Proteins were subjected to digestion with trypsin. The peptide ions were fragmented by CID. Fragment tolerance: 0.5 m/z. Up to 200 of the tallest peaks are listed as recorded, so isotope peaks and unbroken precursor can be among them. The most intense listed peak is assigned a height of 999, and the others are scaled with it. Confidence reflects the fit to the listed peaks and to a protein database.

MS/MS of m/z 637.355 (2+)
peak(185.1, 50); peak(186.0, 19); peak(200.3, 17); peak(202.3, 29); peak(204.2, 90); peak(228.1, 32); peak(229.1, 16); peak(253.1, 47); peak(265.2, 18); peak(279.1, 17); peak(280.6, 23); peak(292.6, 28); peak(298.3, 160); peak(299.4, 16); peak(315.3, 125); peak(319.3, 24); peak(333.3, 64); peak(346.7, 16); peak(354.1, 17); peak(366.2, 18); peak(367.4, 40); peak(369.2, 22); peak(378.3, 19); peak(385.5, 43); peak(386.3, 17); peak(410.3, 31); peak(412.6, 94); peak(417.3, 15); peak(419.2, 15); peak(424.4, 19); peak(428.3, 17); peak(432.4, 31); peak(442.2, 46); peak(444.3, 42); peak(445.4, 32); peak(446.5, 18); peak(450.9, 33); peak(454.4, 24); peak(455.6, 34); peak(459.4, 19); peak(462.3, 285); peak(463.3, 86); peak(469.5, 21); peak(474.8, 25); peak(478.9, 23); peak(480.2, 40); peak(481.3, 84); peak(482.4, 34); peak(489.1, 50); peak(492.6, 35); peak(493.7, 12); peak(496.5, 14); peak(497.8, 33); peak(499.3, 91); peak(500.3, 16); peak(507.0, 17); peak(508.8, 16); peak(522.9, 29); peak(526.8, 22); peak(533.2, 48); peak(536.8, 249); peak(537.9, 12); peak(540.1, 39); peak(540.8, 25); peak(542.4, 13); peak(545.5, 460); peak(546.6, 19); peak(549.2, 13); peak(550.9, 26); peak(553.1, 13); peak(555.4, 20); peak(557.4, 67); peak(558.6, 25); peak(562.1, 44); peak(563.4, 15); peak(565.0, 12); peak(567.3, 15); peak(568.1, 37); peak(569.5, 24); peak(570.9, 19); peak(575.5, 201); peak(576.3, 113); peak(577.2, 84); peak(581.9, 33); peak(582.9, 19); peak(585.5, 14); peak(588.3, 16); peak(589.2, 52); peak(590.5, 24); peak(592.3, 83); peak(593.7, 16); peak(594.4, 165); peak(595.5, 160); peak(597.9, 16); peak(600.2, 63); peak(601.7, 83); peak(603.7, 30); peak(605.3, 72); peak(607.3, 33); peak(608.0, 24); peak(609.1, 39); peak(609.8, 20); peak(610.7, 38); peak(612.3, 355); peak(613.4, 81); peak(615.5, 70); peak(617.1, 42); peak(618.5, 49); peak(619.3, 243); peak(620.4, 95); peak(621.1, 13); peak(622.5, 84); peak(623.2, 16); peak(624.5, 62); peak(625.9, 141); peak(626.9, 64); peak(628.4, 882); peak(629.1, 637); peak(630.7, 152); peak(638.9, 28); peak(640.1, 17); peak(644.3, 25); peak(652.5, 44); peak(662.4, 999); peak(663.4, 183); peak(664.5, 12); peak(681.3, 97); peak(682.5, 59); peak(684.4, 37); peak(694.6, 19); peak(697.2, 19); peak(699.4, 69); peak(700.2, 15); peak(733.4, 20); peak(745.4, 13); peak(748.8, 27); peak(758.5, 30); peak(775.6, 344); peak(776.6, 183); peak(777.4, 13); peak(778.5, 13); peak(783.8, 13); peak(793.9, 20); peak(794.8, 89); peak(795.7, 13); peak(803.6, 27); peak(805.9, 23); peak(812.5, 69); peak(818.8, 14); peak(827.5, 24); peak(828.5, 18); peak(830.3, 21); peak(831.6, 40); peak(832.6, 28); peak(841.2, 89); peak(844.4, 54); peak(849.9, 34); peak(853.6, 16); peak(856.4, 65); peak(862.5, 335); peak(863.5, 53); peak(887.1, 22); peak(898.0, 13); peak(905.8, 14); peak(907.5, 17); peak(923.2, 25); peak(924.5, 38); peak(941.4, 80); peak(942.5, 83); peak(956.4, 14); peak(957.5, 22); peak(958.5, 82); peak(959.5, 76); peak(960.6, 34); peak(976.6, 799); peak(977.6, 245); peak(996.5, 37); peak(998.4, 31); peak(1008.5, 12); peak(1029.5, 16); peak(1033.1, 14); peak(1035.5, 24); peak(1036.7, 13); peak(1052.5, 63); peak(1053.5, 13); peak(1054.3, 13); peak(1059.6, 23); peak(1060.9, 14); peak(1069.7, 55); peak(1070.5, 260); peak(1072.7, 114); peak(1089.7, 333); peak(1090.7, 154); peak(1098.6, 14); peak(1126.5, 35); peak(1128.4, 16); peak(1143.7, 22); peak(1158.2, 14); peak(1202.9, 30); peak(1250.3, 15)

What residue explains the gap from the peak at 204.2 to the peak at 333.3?
A residue mass of 129.0, that of glutamate (E), matches the observed gap of 129.1.

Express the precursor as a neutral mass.
It comes to 1272.695 Da, via (m/z − 1.00728) × 2.

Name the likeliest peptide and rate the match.
ALINSISLEEGK (secure, 99%)

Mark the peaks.
185.1	b2
204.2	y2
298.3	b3
315.3	y3-H2O
333.3	y3
444.3	y4-H2O
462.3	y4
463.3	y4 isotope
481.3	b5-H2O
499.3	b5
500.3	b5 isotope
545.5	y10²⁺
557.4	y5-H2O
558.6	y5-H2O isotope
575.5	y5
594.4	b6-H2O
612.3	b6
613.4	b6 isotope
628.4	prec-H2O²⁺
662.4	y6
663.4	y6 isotope
699.4	b7
775.6	y7
776.6	y7 isotope
812.5	b8
862.5	y8
863.5	y8 isotope
958.5	y9-H2O
976.6	y9
977.6	y9 isotope
1070.5	b10
1089.7	y10
1090.7	y10 isotope

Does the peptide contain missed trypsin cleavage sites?
It has none.

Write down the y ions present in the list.
y2, y3, y4, y5, y6, y7, y8, y9 and y10.

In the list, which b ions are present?
b2, b3, b5, b6, b7, b8 and b10.

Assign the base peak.
m/z 662.4 corresponds to y6, i.e. the last 6 residues (SLEEGK), charge 1+.